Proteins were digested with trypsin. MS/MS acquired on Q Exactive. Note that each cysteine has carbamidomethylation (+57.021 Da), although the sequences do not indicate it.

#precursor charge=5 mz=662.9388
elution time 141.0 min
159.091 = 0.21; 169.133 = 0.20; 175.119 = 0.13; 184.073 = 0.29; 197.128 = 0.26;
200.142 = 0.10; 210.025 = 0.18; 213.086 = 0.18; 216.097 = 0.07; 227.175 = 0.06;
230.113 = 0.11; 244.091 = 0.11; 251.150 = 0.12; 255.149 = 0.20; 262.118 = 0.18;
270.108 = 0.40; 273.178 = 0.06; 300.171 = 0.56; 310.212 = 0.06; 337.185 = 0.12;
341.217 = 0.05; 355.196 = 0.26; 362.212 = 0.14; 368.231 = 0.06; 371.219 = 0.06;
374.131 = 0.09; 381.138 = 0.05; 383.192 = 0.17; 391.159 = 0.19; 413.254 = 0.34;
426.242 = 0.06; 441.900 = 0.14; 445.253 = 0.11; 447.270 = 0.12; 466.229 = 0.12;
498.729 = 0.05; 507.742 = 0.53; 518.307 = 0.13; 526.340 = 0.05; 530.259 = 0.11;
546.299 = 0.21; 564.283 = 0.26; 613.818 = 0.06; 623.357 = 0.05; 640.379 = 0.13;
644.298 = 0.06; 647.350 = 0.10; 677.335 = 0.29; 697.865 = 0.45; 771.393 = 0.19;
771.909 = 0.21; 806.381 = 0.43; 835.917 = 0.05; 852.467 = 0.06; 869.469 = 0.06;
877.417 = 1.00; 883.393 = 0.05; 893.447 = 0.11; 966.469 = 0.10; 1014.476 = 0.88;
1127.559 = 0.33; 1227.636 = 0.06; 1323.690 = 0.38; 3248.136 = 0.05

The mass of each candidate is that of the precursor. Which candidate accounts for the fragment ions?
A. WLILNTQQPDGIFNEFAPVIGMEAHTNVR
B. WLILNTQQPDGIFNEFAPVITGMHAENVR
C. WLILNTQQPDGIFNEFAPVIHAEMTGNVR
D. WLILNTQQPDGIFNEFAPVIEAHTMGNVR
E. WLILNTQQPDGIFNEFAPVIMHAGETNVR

Option: C; peptide: WLILNTQQPDGIFNEFAPVIHAEMTGNVR. b and y ions matched: 16 for A, 16 for B, 21 for C, 18 for D and 16 for E.

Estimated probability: 0.99
Fragment annotation: y1 175.12; y4 445.25; y5 546.30; y6 677.34; y7 806.38; y8 877.42; y9 1014.48; y9++ 507.74; y10 1127.56; y10++ 564.28; y11++ 613.82; y12 1323.69; y12+++ 441.90; y13++ 697.87; y14++ 771.39; y15++ 835.92; y17++ 966.47; b2 300.17; b3 413.25; b4 526.34; b5 640.38; b5-NH3 623.36; b7-NH3 852.47; internal PV-CO 169.13; internal PV 197.13; internal PD 213.09; internal NT 216.10; internal LI 227.18; internal TQ 230.11; internal NE 244.09; internal IH 251.15; internal FN 262.12; internal PDG 270.11; internal PVI 310.21; internal ILN 341.22; internal PDGI 383.19; internal FNE 391.16; internal PVIH 447.27; internal PVIHA 518.31; internal PDGIF 530.26; internal PDGIFN 644.30; internal PVIHAE 647.35; imm W 159.09